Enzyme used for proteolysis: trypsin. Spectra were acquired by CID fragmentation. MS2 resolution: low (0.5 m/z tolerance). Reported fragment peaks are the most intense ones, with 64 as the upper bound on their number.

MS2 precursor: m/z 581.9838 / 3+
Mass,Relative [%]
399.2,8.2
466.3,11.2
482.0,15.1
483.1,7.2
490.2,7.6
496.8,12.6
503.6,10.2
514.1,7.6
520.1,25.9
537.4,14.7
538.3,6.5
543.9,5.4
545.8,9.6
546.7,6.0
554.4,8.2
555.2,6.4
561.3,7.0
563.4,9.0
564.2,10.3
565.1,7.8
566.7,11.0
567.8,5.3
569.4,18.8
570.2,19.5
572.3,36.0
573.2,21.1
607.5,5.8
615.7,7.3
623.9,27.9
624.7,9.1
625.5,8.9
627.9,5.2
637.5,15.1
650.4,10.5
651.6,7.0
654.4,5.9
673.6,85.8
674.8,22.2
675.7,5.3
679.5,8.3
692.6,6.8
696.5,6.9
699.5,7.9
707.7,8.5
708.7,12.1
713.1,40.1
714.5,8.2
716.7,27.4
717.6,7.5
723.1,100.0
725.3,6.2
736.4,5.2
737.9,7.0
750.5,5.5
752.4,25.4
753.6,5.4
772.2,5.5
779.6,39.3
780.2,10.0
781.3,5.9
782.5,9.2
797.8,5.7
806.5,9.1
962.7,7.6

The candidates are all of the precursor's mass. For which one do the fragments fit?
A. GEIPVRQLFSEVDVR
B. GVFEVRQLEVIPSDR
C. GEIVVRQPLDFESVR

GEIVVRQPLDFESVR, candidate C. b and y ions matched: 8 for A, 0 for B and 17 for C.

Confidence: 0.99
Ions assigned: b4 at 399.2, y8 2+ at 482.0, y4 at 490.2, b9 2+ at 496.8, b10 2+ at 554.4, y10 2+ at 623.9, b11 2+ at 627.9, y5 or b6-NH3 at 637.5, b6 at 654.4, y11 2+ at 673.6, y12 2+ at 723.1, y6 at 752.4, y6 13C at 753.6, y13 2+ at 779.6, b7 at 782.5